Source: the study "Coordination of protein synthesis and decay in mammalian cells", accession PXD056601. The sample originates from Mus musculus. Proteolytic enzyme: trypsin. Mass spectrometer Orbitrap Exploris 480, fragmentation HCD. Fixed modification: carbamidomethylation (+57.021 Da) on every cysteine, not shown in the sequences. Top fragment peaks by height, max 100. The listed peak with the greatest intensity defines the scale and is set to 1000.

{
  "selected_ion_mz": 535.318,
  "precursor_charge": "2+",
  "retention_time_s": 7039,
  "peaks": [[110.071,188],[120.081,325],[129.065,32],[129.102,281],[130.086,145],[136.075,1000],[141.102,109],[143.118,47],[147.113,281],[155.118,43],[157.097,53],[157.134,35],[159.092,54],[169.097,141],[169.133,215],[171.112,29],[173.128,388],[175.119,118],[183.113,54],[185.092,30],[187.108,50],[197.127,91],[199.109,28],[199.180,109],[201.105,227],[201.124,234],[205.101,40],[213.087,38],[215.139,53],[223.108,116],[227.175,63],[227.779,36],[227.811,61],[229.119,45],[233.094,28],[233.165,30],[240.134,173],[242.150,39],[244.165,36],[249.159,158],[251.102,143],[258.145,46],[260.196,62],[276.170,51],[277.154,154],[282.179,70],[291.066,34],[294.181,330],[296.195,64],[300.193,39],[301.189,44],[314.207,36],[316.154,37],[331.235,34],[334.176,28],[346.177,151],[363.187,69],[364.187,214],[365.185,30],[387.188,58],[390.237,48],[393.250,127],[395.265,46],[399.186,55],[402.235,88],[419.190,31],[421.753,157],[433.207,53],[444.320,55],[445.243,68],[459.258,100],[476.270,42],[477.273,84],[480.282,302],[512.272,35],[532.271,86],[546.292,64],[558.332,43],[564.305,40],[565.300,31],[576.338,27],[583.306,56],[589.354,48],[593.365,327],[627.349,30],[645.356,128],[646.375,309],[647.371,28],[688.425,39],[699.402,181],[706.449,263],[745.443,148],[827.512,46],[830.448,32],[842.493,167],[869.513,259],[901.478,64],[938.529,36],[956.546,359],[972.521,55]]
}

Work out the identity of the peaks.
* 147.113 = y1
* 294.181 = y2
* 393.250 = y3
* 480.282 = y4
* 593.365 = y5
* 706.449 = y6
* 869.513 = y7
* 956.546 = y8
* 201.124 = b2
* 364.187 = b3
* 477.273 = b4
* 129.102 = y1-H2O
* 130.086 = y1-NH3
* 276.170 = y2-H2O
* 277.154 = y2-NH3
* 576.338 = y5-NH3
* 938.529 = y8-H2O
* 183.113 = b2-H2O
* 346.177 = b3-H2O
* 459.258 = b4-H2O
* 173.128 = a2
* 169.097 = int(SV-H2O)
* 187.108 = int(SV)
* 199.180 = int(LL-CO)
* 223.108 = int(SY-CO)
* 227.175 = int(LL)
* 233.094 = int(SY-H2O)
* 251.102 = int(SY)
* 282.179 = int(LSV-H2O)
* 296.195 = int(LLS-H2O)
* 300.193 = int(LSV)
* 314.207 = int(LLS)
* 334.176 = int(SVF)
* 390.237 = int(YLL)
* 120.081 = imm F
* 136.075 = imm Y

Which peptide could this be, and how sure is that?
#1 ISYLLSVFK | very high

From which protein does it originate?
Inositol 1,4,5-trisphosphate-gated calcium channel ITPR3 (Itpr3, P70227), residues 987 to 995.